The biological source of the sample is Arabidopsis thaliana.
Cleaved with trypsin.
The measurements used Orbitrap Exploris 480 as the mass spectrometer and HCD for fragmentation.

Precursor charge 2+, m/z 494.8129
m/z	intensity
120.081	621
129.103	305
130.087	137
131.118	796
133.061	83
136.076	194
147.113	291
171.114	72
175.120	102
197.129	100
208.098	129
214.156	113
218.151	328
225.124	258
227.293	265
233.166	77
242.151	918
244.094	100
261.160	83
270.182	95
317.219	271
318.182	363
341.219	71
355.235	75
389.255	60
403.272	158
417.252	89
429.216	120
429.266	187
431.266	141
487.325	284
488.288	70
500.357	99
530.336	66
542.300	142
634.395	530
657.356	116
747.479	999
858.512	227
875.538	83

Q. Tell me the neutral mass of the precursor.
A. 987.611 Da, calculated as (m/z − 1.00728) × 2.

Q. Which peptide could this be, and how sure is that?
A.
#1 LQLFGLVAK - secure

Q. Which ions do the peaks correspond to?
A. Imm-F at 120.081, y1-H2O+ at 129.103, y1-NH3+ at 130.087, y1+ at 147.113, internal GL at 171.114, a2+ at 214.156, y2+ at 218.151, b2-NH3+ at 225.124, internal LF-CO at 233.166, b2+ at 242.151, internal LF at 261.160, internal GLV at 270.182, y3+ at 317.219, internal LFG at 318.182, internal GLVA at 341.219, b3+ at 355.235, internal FGLV at 417.252, internal LFGL at 431.266, y5+ at 487.325, b5-NH3+ at 542.300, y6+ at 634.395, y7+ at 747.479, y8-NH3+ at 858.512, y8+ at 875.538

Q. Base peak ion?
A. m/z 747.479 is labelled y7+, which refers to the last 7 residues (LFGLVAK), charge 1+.

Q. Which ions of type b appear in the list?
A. b2 and b3.

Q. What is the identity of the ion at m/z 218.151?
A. The ion at m/z 218.151 is y2+, corresponding to the last 2 residues (AK), charge 1+.